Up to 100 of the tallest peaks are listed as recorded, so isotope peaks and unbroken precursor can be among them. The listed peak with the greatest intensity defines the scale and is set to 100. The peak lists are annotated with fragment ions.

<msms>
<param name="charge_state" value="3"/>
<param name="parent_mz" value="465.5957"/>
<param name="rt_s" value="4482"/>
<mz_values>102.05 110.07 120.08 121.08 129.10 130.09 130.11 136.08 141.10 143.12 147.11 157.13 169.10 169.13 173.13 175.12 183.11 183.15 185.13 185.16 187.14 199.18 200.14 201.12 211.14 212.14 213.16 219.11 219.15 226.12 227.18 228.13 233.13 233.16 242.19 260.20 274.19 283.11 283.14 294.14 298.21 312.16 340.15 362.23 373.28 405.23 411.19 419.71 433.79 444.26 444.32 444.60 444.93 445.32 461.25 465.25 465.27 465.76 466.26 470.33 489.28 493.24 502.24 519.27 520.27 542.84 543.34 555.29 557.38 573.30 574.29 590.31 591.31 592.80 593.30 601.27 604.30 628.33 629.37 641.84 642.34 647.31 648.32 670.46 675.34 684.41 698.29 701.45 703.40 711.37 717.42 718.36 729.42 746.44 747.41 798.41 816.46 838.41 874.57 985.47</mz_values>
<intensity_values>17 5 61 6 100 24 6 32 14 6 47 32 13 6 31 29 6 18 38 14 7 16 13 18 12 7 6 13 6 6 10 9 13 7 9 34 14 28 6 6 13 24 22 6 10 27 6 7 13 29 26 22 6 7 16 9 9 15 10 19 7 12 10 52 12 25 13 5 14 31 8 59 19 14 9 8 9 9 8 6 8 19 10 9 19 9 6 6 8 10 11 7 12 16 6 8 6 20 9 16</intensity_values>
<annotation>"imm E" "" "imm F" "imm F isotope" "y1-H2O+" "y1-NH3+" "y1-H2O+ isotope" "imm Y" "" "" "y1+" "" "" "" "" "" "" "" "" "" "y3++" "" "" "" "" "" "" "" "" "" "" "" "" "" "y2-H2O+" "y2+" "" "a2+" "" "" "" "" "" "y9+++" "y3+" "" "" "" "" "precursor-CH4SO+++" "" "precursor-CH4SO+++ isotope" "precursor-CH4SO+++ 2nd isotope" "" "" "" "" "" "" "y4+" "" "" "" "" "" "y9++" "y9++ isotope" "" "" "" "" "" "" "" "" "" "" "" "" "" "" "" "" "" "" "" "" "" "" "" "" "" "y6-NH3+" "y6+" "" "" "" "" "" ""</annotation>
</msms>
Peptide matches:
1) M[Oxidation]YPLKFEPILK | firm, 99%
Formula: C68H107N13O16S | Precursor error: -1.9 ppm | Explained intensity: 33% | Observed mass: 1393.765 Da | Order not shown by the fragments: M1-Y2, P3-K5, F6-E7

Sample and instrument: For digestion, trypsin was used. For these measurements the instrument was Orbitrap Exploris 480 and fragmentation was done by HCD.